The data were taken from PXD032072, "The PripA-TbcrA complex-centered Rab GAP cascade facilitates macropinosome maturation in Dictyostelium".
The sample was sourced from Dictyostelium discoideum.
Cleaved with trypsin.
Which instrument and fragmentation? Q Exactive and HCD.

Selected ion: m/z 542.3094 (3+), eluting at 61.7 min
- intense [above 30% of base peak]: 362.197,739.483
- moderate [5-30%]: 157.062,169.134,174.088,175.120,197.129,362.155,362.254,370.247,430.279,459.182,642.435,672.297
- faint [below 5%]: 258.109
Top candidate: NSEGAVNLTPVLAALR
Probability: 90%
Modifications: none | Formula: C70H121N21O23 | Theoretical neutral mass: 1623.8944 Da | Error: +7.3 ppm | Share of listed intensity explained: 74% | Protein match: Leucine-rich repeat-containing protein (DDB_G0293920, Q54B43) | Species: Dictyostelium discoideum | Residues the ladder does not order: N1-A5, V6-N7, L8-T9, V11-L12, A13-L15
What each peak is: 169.134: int. PV-CO; 174.088: a(2); 175.120: y(1); 197.129: int. PV; 258.109: int. EGA; 370.247: y(7)²⁺; 430.279: y(4); 459.182: b(5); 642.435: y(6); 672.297: b(7); 739.483: y(7)